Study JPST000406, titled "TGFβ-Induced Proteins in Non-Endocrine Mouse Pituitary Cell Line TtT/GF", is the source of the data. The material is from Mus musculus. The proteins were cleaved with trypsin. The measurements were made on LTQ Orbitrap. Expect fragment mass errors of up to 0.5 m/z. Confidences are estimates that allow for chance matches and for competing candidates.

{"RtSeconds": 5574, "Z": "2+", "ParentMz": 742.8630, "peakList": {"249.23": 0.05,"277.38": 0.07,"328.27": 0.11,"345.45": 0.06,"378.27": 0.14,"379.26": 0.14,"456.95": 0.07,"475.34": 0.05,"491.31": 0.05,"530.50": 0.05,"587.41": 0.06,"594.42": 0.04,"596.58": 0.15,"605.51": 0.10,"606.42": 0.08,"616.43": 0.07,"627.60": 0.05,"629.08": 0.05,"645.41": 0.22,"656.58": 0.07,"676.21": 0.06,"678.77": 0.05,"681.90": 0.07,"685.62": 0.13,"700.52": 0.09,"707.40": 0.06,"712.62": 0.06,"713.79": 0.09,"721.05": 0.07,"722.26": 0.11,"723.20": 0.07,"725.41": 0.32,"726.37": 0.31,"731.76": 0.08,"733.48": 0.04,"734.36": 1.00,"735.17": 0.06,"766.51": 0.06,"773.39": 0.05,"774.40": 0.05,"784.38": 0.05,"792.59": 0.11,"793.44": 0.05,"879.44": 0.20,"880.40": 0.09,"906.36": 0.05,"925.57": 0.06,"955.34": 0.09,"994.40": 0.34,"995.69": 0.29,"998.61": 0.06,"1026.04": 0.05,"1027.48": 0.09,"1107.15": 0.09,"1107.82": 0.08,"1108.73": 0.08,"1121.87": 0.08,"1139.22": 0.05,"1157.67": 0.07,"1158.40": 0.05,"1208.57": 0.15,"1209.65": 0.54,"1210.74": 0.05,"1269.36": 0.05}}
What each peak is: y2 +FR[Label:13C(6)] at 328.27; y4 +AM at 530.50; y5 +D at 645.41; y6 +F at 792.59; y7 +S at 879.44; y8 +D at 994.40; y10 +TL at 1208.57; b2 +YL at 277.38; b3 +T at 378.27; b4 +L at 491.31; b8 at 955.34; b10 +AM at 1157.67; y6-H2O at 774.40; a2 at 249.23; a9 at 998.61; y6 M+1 at 793.44; y7 M+1 at 880.40
Proposed sequence: YLTLDSFDAMFR[Label:13C(6)]
Probability correct: 99%
Chemical formula: C62[13C]6H99N15O20S; Theoretical neutral mass: 1483.7113 Da; Explained intensity: 26%; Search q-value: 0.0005; Protein's organism: Mus musculus; Stretches of unproven order: Y1-L2, A9-M10, F11-R12